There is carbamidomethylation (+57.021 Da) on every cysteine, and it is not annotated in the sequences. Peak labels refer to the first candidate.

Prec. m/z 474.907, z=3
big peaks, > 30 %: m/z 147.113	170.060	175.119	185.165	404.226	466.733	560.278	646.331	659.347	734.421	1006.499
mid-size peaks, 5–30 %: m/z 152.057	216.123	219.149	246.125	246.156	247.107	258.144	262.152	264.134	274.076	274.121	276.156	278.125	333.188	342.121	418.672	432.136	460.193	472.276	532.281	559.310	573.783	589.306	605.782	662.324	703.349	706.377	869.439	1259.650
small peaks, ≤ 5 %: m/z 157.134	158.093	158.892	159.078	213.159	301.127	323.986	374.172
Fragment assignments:
m/z 147.113: y(1)+
m/z 185.165: a(2)+
m/z 213.159: b(2)+
m/z 258.144: y(2)-H2O+
m/z 276.156: y(2)+
m/z 342.121: int. GM(+15.99)H
m/z 472.276: y(4)+
m/z 559.310: y(5)+
m/z 573.783: y(10)-CH4SO++
m/z 605.782: y(10)++
m/z 662.324: y(11)++
m/z 706.377: y(6)+
m/z 869.439: y(7)+
m/z 1006.499: y(8)+
m/z 1259.650: y(11)-CH4SO+
Candidates: {"VIGM(+15.99)HYFSPVEK": "99%"}
Elemental formula: C66H99N15O18S
Theoretical neutral mass: 1421.7013 Da
Share of listed intensity explained: 39%

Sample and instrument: The sample was taken from Caenorhabditis elegans. Conditions of this sample: material: whole worm lysate, RNA bait pulldown; time: gravid adult; medium: NGM plates with E. coli HB101. Digestion was done with trypsin. The experiment used Q Exactive as its mass spectrometer. Where isotope peaks gave a fragment's charge, it was converted to its singly charged m/z.